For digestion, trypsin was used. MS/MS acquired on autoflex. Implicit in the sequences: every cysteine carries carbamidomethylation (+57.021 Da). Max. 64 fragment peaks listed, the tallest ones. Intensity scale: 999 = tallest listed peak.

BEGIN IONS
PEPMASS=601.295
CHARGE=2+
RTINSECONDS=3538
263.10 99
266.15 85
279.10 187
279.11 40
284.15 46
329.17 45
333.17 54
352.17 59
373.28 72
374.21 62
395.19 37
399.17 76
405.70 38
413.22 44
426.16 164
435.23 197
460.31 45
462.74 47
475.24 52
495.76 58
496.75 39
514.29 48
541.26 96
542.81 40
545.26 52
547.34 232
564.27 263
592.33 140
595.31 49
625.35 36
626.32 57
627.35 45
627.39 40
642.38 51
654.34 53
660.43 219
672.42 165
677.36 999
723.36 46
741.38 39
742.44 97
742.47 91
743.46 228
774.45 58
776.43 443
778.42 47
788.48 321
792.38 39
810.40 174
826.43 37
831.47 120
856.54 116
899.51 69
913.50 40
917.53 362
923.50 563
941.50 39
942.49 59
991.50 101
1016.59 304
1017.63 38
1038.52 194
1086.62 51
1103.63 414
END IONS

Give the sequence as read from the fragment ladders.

Precursor record: m/z 601.295 | charge 2+ | neutral mass 1200.575 Da.

The y-ion series, read from the C-terminus, with a start of 19.018 (water plus a proton):
y? 435.23: +416.21 = unidentified residues
y? 564.27: +129.04 = E
y? 677.36: +113.09 = L/I
y? 776.43: +99.07 = V
y? 923.50: +147.07 = F
y? 1038.52: +115.02 = D
From the end of the y ladder to the whole peptide (MH+): 163.06 = Y

b series (read from the N-terminus; start 1.007, a proton):
b2 279.10: +278.09 = possibly D + Y, or F + M, or M + M(+15.99) (order not shown)
b3 426.16: +147.06 = F

Reading, N- to C-terminus: YDFVLE{416.21} (unresolved stretches are given as masses). L is written for L/I.

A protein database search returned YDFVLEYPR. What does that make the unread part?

416.21 Da is YPR, whose residues add up to 416.217.
Total: 1200.582 Da calculated, 1200.575 Da from the precursor.

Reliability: 99%
Peak labels: 279.10 b2 | 426.16 b3 | 435.23 y3 | 564.27 y4 | 677.36 y5 | 776.43 y6 | 923.50 y7 | 1038.52 y8